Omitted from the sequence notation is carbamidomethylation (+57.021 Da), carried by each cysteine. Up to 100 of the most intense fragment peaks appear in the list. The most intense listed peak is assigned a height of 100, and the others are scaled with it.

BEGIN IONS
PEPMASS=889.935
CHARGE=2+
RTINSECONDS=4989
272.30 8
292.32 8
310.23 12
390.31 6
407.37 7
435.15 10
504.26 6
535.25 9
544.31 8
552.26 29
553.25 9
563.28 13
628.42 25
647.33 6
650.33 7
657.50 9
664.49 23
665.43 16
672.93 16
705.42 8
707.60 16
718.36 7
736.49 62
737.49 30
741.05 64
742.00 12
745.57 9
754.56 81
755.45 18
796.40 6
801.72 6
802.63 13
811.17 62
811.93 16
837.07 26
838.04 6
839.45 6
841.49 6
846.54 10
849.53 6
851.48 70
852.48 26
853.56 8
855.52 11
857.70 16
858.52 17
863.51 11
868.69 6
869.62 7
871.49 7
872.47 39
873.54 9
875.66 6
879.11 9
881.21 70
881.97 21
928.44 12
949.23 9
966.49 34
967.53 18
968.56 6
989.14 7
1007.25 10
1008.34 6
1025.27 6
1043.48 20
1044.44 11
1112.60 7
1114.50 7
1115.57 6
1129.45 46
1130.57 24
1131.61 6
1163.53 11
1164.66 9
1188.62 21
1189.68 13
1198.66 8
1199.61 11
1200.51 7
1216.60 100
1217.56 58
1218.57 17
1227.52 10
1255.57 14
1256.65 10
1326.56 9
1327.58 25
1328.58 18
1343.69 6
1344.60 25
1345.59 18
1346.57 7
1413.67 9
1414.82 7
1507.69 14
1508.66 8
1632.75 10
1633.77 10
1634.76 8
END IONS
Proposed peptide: SALYQSYDDAINKYK
Probability correct: 99%
PTMs: none
Calculated monoisotopic mass: 1777.8523 Da
Bonds covered: 13 of 14
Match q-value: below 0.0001
Neutral mass: 1777.855 Da
Residues the ladder does not order: N12-K13
Peaks accounted for: b3 (272.30), y2-18 (292.32), y2 (310.23), a4 (407.37), b4 (435.15), a5 or y4-17 (535.25), y4 (552.26), y4+i (553.25), b5 (563.28), y5-18 (647.33), b6 (650.33), y5 (665.43), y11(2+) (672.93), y6-18 (718.36), y6 (736.49), y6+i (737.49), y12(2+) (754.56), b7-17 (796.40), y13(2+) (811.17), y14(2+) (846.54), y7 (851.48), y7+i (852.48), precursor-18(2+) (881.21), b8 (928.44), y8 (966.49), y8+i (967.53), b9 (1043.48), b9+i (1044.44), y9-17 (1112.60), b10 (1114.50), b10+i (1115.57), y9 (1129.45), y9+i (1130.57), y10-17 or a11 (1199.61), y10 (1216.60), y10+i (1217.56), b11 (1227.52), y11-17 (1327.58), y11-17+i (1328.58), y11 (1344.60), y11+i (1345.59), y12 (1507.69), y12+i (1508.66), b14 (1632.75), b14+i (1633.77)

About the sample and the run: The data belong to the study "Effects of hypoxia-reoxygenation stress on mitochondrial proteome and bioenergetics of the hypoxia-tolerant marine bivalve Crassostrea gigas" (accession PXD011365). Origin (species): Magallana gigas. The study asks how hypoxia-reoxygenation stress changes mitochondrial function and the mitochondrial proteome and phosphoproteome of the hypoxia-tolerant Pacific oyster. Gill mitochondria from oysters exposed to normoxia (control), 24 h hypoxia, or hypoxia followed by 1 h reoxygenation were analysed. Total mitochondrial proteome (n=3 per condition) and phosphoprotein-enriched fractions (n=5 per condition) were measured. Recorded for this sample: material: gill mitochondria; extract: phosphoprotein-enriched mitochondrial proteins. The digestion used trypsin. Fragmented using CID. Expect fragment mass errors of up to 0.5 m/z.